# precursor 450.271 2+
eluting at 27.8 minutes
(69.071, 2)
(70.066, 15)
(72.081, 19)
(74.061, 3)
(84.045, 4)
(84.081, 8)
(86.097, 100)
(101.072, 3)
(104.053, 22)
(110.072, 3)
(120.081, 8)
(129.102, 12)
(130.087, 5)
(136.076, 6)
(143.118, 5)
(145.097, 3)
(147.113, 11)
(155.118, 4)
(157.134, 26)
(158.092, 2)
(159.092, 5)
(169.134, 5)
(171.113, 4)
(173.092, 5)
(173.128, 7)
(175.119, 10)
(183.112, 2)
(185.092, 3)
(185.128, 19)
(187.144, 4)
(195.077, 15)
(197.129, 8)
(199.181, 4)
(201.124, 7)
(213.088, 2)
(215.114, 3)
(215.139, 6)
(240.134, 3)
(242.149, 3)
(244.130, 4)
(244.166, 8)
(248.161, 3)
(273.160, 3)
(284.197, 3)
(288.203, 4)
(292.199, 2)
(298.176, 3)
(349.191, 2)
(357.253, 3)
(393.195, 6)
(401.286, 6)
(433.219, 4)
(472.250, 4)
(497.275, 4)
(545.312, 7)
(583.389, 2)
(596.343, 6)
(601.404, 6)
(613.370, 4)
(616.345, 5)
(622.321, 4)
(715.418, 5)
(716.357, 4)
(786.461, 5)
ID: IAVAPVMAK (confidence 99%)
Modified residues: none; Formula: C41H74N10O10S; Theoretical neutral mass: 898.5310 Da; Matched intensity: 62%; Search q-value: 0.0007; Source protein: Uncharacterized protein (PSYICH_LOCUS13660, A0A9P0D805)
Peaks accounted for: 86.097 [immonium L/I], 157.134 [a2], 104.053 [immonium M], 72.081 [immonium V], 185.128 [b2], 70.066 [immonium P], 129.102 [y1-H2O], 147.113 [y1], 197.129 [internal PV], 84.081 [immonium K-NH3], 545.312 [y5], 201.124 [y2-NH3], 786.461 [y8], 616.345 [y6], 715.418 [y7], 130.087 [y1-NH3], 169.134 [internal PV-CO], 143.118 [internal AV-CO], 171.113 [internal AV], 242.149 [internal AVA], 273.160 [y5²⁺], 284.197 [b3], 349.191 [y3]

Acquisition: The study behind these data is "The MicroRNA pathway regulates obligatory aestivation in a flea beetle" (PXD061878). This one is from Psylliodes chrysocephalus. Experimental condition: material: whole body, adult females (pool of 4). Proteolysis was carried out with trypsin. The spectra come from Q Exactive, and fragmentation was by HCD.